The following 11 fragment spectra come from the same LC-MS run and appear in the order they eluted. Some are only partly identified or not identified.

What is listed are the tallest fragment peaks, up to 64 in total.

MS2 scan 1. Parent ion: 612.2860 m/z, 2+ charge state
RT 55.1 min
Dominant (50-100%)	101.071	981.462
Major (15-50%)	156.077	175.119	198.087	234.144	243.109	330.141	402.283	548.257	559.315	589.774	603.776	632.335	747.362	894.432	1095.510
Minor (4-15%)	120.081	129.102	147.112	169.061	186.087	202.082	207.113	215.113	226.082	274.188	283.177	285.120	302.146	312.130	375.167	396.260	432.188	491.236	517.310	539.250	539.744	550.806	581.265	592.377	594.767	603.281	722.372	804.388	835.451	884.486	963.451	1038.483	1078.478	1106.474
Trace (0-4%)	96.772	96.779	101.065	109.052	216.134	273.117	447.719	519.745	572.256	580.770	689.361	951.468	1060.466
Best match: no peptide assigned

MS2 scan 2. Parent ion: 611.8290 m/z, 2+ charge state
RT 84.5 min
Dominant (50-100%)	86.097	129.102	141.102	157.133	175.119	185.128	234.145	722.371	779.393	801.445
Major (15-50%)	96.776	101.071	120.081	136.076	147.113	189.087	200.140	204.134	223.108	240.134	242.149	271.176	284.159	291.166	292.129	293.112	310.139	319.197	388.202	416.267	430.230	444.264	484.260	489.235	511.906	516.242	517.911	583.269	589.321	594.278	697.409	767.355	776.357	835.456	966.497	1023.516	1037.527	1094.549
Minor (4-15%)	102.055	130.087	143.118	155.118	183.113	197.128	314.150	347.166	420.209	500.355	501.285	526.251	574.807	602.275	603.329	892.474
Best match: KAM(+57.02)LPVYESK
How sure: likely, 65%
Peak identities: y1 +K 147.113; y2 +S 234.145; y4 +YE 526.251; y6 +PV 722.371; y7 +L 835.456; y8 +M(+57.02) 1023.516; y9 +A 1094.549; b2 +KA 200.140; b3 +M(+57.02) 388.202; b4 +L 501.285; b6 +PV 697.409; y1-H2O 129.102; y1-NH3 130.087; b2-NH3 183.113; b4-NH3 484.260; PVYE internal 489.235; imm. L/I 86.097; imm. E 102.055; imm. Y 136.076

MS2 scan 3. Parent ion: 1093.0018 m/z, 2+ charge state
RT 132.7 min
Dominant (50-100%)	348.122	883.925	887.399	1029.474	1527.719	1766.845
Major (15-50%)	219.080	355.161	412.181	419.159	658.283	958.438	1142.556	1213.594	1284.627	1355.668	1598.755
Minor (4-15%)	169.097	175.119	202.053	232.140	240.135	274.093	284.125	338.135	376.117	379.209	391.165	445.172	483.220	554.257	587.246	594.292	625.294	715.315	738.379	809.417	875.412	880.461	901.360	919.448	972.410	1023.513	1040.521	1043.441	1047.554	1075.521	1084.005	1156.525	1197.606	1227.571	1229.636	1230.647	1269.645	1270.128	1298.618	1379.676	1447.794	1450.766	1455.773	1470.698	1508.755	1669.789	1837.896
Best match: none found

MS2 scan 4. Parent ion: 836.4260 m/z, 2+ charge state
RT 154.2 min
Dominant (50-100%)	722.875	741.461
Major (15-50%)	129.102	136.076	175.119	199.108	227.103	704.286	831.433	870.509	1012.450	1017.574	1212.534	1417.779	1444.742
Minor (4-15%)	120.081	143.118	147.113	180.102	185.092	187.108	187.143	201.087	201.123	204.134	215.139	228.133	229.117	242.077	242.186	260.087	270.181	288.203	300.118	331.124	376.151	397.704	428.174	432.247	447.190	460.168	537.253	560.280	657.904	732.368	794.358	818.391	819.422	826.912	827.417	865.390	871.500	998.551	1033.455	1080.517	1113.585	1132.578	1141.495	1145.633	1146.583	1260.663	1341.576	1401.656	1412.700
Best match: PEPSDQFEPGSVLIR via the M+1 peak
How sure: confident, 99%
Share of listed intensity explained: 44%
Peak identities: y1 +R 175.119; y2 +I 288.203; y7 741.461; y8 +E 870.509; y9 +F 1017.574; y10 +Q 1145.633; y11 +D 1260.663; y13 +PS 1444.742; y13²⁺ 722.875; b2 +PE 227.103; a2 199.108; precursor-H2O²⁺ 826.912; precursor-NH3²⁺ 827.417; PSD internal 300.118; SDQ internal 331.124; PSDQFE internal 704.286; imm. F 120.081

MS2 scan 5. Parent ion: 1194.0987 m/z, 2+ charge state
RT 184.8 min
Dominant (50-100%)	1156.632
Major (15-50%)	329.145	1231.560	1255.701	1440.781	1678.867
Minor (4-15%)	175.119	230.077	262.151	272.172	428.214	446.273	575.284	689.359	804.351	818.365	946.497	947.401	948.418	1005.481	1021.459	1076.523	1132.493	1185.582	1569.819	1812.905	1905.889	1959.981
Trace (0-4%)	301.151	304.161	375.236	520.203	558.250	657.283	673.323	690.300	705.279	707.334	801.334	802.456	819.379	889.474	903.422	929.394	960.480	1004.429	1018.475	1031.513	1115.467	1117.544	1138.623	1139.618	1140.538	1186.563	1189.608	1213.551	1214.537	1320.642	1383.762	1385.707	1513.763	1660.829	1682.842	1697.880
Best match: (+57.02)-GDVVFDQEGQVPLGSINEAISR
How sure: possible, 50%
Other possibilities: GD(+57.02)VVFDQEGQVPLGSINEAISR - unlikely, 20%
The peaks do not settle the modification site.
Peak identities, assuming the first: y1 +R 175.119; y2 +S 262.151; y3 +I 375.236; y4 +A 446.273; y6 +NE 689.359; y8 +SI 889.474; y9 +G 946.497; y11 +PL 1156.632; y12 +V 1255.701; y13 +Q 1383.762; y14 +G 1440.781; y15 +E 1569.819; y16 +Q 1697.880; y18 +FD 1959.981; b2 +(+57.02)-GD 230.077; b3 +V 329.145; b4 +V 428.214; b5 +F 575.284; b7 +DQ 818.365; b9 +EG 1004.429; b10 +Q 1132.493; b11 +V 1231.560; y11-H2O 1138.623; b8-H2O 929.394; b10-NH3 1115.467; b11-H2O 1213.551; b11-NH3 1214.537; a3 301.151; precursor-NH3²⁺ 1185.582; FDQE internal 520.203; y11-H2O+i 1139.618

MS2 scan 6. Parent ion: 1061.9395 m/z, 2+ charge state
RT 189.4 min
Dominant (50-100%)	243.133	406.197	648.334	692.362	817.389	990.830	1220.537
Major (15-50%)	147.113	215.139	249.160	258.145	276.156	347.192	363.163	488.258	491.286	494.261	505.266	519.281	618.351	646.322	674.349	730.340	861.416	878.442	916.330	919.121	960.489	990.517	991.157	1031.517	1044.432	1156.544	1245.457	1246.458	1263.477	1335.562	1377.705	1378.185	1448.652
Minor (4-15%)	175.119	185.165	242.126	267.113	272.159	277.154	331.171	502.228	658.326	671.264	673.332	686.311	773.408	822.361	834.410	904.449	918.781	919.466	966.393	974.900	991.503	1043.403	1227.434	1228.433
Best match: IEYIVEDGASDWPTFAEK + an iron(III) ion in place of three protons (+52.911 Da) (site open)
How sure: probable, 90%
Peak identities: y1 +K 147.113; y2 +E 276.156; y3 +A 347.192; y4 +F 494.261; y6 +PT 692.362; y7 +W 878.442; b2 +IE 243.133; b3 +Y 406.197; b4 +I 519.281; b5 +V 618.351; b11 1245.457; y2-H2O 258.145; y6-H2O 674.349; y7-NH3 861.416; b11-H2O 1227.434; a2 215.139; a4 491.286; EYIV internal 505.266; b11-H2O+i 1228.433; b11+i 1246.458

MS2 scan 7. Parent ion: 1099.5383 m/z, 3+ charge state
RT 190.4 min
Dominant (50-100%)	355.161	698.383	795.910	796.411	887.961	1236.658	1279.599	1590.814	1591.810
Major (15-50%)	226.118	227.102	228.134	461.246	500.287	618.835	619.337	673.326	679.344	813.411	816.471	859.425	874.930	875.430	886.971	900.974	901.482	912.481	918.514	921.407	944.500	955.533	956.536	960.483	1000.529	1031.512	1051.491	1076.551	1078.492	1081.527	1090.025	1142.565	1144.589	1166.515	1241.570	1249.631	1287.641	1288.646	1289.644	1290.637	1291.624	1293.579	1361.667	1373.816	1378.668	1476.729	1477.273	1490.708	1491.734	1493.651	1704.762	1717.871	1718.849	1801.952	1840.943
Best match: SFESPELMATEAEAPIPEQPQVVDPTPIDR via the M+3 peak
How sure: probable, 90%
Share of listed intensity explained: 45%
Peak identities: y4 500.287; y6 +PT 698.383; y7 +D 813.411; y8 +V 912.481; y11 +PQV 1236.658; y11²⁺ 618.835; y14 +PEQ 1590.814; y14²⁺ 795.910; y16²⁺ +PI 900.974; b8 921.407; b12 1293.579; b14 +EA 1493.651; y13-NH3 1476.729; y21-H2O²⁺ 1142.565; PEQ internal 355.161; PEQPQV internal 679.344; y11²⁺+i 619.337; y14²⁺+i 796.411; y16²⁺+i 901.482; y14+i 1591.810

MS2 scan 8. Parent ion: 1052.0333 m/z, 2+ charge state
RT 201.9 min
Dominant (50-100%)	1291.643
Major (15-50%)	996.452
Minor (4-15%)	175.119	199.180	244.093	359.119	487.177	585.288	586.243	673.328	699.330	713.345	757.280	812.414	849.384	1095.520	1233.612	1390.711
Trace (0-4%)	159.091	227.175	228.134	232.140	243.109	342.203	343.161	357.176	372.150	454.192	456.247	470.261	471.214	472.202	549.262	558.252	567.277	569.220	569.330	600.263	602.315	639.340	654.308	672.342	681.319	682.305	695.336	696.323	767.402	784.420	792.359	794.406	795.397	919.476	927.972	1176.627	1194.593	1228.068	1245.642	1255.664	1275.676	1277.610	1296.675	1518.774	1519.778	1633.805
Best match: LIDQDQVPVVFGGWTSAS(+27.99)R
How sure: unlikely, 35%
Other possibilities: LIDQDQVPVVFGGWTS(+27.99)ASR - unlikely, 35%; LIDQDQVPVVFGGWT(+27.99)SASR - unlikely, 20%
The peaks do not settle the modification site.
Peak identities, assuming the first: y1 +R 175.119; y5 549.262; y7 +GW 792.359; y8 +G 849.384; y9 +F 996.452; y10 +V 1095.520; y11 +V 1194.593; y12 +P 1291.643; y13 +V 1390.711; y14 +Q 1518.774; y15 +D 1633.805; b2 +LI 227.175; b3 +D 342.203; b4 +Q 470.261; b5 +D 585.288; b6 +Q 713.345; b7 +V 812.414; b5-H2O 567.277; b6-H2O 695.336; b6-NH3 696.323; b7-H2O 794.406; a2 199.180; a7 784.420; QV internal 228.134; DQ internal 244.093; DQV internal 343.161; IDQ internal 357.176; DQD internal 359.119; QDQ internal 372.150; IDQD internal 472.202; DQDQ internal 487.177; imm. W 159.091; y14+i 1519.778

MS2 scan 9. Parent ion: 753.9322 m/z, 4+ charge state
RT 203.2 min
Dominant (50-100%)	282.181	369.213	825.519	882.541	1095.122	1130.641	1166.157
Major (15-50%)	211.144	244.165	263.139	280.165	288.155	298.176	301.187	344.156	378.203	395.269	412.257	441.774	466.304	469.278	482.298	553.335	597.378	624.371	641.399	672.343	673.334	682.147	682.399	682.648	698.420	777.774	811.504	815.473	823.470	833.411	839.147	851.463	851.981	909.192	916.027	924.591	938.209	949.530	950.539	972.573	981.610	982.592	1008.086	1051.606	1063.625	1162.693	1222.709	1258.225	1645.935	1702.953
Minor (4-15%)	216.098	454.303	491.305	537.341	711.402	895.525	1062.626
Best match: TVSPLALAASSAIKPVTFNYVALTK(+57.02)PAPK
How sure: likely, 70%
Peak identities: y2 +PK 244.165; y4 +PA 412.257; y5 +K(+57.02) 597.378; y6 +T 698.420; y7 +L 811.504; y8 +A 882.541; y8²⁺ 441.774; y9 +V 981.610; y9²⁺ 491.305; y15 1702.953; y15²⁺ 851.981; y16²⁺ +K 916.027; y17²⁺ +I 972.573; y18²⁺ +A 1008.086; y19²⁺ +S 1051.606; y20²⁺ +S 1095.122; y21²⁺ +A 1130.641; y22²⁺ +A 1166.157; y22³⁺ 777.774; y23²⁺ +L 1222.709; y23³⁺ 815.473; y24²⁺ +A 1258.225; y24³⁺ 839.147; y26³⁺ +PL 909.192; y26⁴⁺ 682.147; y27³⁺ +S 938.209; b3 +TVS 288.155; y3-NH3 298.176; PL internal 211.144; YV internal 263.139; PLA internal 282.181; SPLA internal 369.213; PLAL internal 395.269; PLALA internal 466.304; PLALAA internal 537.341; y26⁴⁺+i 682.399; y26⁴⁺+2i 682.648

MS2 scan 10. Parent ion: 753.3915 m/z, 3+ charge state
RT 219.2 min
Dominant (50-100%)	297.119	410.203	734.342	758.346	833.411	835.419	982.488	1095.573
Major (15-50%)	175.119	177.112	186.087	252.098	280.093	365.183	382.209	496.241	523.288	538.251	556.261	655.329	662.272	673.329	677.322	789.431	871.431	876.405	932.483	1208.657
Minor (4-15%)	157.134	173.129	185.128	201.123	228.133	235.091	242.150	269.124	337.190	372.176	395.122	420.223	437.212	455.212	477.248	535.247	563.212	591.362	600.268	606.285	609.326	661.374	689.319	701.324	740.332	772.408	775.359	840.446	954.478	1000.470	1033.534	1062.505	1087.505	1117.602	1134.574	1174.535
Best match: NPTLSDLVGGIQSVTLGDDEAR via the M+1 peak
How sure: probable, 85%
Share of listed intensity explained: 8%
Peak identities: y1 +R 175.119; y6 662.272; y7 +L 775.359; y8 +T 876.405; y10 +SV 1062.505; b8 840.446; b5-NH3 496.241

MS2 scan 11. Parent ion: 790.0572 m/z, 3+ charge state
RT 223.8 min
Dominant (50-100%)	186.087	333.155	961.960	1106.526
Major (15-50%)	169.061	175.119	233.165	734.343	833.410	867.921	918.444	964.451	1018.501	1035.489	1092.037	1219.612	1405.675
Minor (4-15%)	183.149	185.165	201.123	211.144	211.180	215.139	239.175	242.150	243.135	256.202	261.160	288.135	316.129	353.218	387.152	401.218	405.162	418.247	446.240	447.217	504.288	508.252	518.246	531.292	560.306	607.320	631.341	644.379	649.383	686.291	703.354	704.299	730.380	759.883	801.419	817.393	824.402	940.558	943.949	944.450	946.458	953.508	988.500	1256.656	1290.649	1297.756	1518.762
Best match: GQFISTSEIDALAAMVS(+27.99)DSNKR
How sure: probable, 85%
Share of listed intensity explained: 76%
Peak identities: y1 +R 175.119; y4 +SNK 504.288; y6 +S(+27.99)D 734.343; y7 +V 833.410; y8 +M 964.451; y9 +A 1035.489; y9²⁺ 518.246; y10 +A 1106.526; y11 +L 1219.612; y12 +A 1290.649; y13 +D 1405.675; y14 +I 1518.762; y14²⁺ 759.883; y15²⁺ +E 824.402; y16²⁺ +S 867.921; y17²⁺ +T 918.444; y18²⁺ +S 961.960; y19²⁺ +I 1018.501; y20²⁺ +F 1092.037; b2 +GQ 186.087; b3 +F 333.155; b4 +I 446.240; b2-NH3 169.061; b3-NH3 316.129; b9-NH3 946.458; a4 418.247; IS internal 201.123; EI-CO internal 215.139; FI-CO internal 233.165; EI internal 243.135; FI internal 261.160; STSE internal 405.162

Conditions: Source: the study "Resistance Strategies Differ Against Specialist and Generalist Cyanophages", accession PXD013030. Sample details: organism: Synechococcus; treatment: cyanophage infection. Digestion of the proteins employed trypsin. Spectra were recorded on Q Exactive using HCD fragmentation.